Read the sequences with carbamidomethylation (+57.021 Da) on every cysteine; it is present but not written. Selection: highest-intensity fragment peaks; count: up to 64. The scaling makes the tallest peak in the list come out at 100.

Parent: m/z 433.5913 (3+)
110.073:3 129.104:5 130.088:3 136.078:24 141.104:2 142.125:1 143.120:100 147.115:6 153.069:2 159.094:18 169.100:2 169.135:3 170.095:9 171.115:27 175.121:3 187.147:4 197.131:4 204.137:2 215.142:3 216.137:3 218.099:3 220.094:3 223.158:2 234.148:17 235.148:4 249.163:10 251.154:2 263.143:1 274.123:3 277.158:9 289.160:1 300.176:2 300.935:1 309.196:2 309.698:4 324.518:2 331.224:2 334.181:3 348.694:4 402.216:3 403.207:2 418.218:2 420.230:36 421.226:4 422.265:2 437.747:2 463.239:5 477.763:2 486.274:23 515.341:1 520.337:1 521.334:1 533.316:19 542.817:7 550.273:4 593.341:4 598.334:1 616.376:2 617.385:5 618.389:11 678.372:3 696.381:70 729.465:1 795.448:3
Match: LTIPALTEERR
Probability correct: 90%
Elemental formula: C56H99N17O18
Theoretical neutral mass: 1297.7354 Da
Error: +12.8 ppm
Share of listed intensity explained: 11%
Precursor neutral mass: 1297.752 Da
What each peak is:
175.121 → y(1)
331.224 → y(2)
437.747 → y(7)++
486.274 → y(8)++
324.518 → y(8)+++
542.817 → y(9)++
593.341 → y(10)++
215.142 → b(2)
477.763 → y(8)-NH3++
197.131 → b(2)-H2O
187.147 → a(2)
Likely also present: AVYLWSK, charge 2, m/z 433.75; its peaks: y(1) 147.115, b(2) 171.115, y(2) 234.148, b(3) 334.181, y(3) 420.230, y(4) 533.316, y(5) 696.381, y(6) 795.448

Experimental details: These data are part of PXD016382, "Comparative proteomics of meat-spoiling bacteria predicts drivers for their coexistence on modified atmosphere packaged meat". The proteins had been digested by trypsin. MS instrument: Q Exactive HF-X | fragmentation: HCD.